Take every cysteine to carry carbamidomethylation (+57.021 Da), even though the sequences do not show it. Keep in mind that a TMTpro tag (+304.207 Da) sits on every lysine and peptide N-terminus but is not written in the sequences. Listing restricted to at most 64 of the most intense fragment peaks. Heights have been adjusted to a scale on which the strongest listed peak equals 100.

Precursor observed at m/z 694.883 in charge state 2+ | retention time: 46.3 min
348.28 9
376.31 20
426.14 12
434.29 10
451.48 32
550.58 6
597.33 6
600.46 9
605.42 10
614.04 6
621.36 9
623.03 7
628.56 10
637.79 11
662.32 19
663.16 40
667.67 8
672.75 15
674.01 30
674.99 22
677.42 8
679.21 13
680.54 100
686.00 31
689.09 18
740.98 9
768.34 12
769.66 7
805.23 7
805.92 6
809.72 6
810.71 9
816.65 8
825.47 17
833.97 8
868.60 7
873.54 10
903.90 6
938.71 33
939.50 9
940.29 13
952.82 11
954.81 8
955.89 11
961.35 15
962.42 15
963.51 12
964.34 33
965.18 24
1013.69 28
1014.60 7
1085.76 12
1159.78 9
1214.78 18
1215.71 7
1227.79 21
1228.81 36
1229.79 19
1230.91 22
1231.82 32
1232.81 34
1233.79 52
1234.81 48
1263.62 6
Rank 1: ATQYGIFER (98%)
Mods: only the fixed ones
Theoretical neutral mass: 1387.7421 Da
Cleavages seen: 7 of 8
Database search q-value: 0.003
Organism: Homo sapiens
What each peak is:
348.28  a(1)
376.31  b(1)
434.29  y(3)-NH3
451.48  y(3)
605.42  b(3)
621.36  y(5)
686.00  precursor-H2O^2
825.47  b(5)
938.71  b(6)
1013.69  y(8)
1014.60  y(8) isotope
1085.76  b(7)
1214.78  b(8)
1215.71  b(8) isotope

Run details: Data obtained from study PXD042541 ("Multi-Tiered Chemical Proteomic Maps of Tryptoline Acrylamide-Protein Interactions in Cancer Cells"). The biological material was derived from Homo sapiens. Sample details: strain: Ramos; material: cells. The digesting enzyme was trypsin. Acquired with CID fragmentation. MS2 resolution: low (0.5 m/z tolerance).